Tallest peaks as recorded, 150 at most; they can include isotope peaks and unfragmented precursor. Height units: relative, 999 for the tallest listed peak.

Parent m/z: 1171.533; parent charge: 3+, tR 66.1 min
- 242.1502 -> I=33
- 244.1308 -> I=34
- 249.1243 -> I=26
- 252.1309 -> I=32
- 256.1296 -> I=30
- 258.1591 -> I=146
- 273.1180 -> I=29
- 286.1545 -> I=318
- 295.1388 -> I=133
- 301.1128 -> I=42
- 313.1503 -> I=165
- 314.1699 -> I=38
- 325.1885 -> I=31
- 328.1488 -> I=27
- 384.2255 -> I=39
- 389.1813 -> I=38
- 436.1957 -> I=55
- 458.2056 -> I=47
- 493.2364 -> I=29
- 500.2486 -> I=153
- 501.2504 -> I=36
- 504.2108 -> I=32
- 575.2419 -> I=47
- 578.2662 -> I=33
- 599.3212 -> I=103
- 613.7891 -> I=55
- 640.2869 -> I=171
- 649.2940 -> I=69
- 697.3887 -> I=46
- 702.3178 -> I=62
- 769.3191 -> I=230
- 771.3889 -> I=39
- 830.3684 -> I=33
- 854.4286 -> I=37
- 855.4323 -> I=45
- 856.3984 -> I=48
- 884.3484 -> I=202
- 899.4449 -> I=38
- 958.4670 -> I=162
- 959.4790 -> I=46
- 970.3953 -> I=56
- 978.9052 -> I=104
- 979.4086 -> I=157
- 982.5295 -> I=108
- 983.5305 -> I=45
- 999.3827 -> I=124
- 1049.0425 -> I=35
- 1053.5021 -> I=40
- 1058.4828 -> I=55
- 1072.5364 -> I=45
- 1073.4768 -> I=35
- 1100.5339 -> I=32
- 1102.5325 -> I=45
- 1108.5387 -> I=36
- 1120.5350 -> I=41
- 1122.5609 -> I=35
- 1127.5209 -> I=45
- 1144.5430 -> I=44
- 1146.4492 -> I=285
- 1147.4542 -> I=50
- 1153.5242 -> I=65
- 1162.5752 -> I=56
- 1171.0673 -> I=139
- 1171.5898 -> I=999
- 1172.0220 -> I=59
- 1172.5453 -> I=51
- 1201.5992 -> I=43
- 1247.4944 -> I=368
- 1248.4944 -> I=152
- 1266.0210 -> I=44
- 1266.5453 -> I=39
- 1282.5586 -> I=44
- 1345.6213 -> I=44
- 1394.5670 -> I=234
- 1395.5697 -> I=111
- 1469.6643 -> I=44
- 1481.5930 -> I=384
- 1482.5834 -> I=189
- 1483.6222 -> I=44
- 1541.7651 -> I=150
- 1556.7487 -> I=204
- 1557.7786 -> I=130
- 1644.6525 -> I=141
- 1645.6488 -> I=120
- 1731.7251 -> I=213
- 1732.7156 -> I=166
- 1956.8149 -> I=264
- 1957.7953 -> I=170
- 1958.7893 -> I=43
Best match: VWVDVKPSAPGYEGAPQSYSFTFDDEGFC[Carbamidomethyl]TR
Match confidence: 99%
Molecular formula: C159H222N38O51S
Theoretical neutral mass: 3511.5667 Da
Bonds covered: 15 of 30
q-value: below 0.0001
Protein's organism: Phaeodactylum tricornutum
Neutral mass: 3511.577 Da
Identified fragments:
- int(FT), 249.1243
- int(PSA), 256.1296
- a2, 258.1591
- b2, 286.1545
- int(PQS-H2O), 295.1388
- int(PQS), 313.1503
- int(VDV), 314.1699
- int(KPSA), 384.2255
- int(APGY), 389.1813
- y3, 436.1957
- b4, 500.2486
- b4 M+1, 501.2504
- int(PGYEG), 504.2108
- int(PGYEGA), 575.2419
- b5, 599.3212
- y5, 640.2869
- y6, 769.3191
- y7, 884.3484
- y16-NH3^2, 970.3953
- y16^2, 978.9052
- y16^2 M+1, 979.4086
- b9, 982.5295
- b9 M+1, 983.5305
- y8, 999.3827
- y9, 1146.4492
- y9 M+1, 1147.4542
- y10, 1247.4944
- y10 M+1, 1248.4944
- y22^2, 1266.0210
- y11, 1394.5670
- y11 M+1, 1395.5697
- y12, 1481.5930
- b15, 1556.7487
- y13, 1644.6525
- y13 M+1, 1645.6488
- y16, 1956.8149

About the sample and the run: Organism: Phaeodactylum tricornutum. Sample details: material: cells. The protease used was trypsin. The data come from Q Exactive Plus.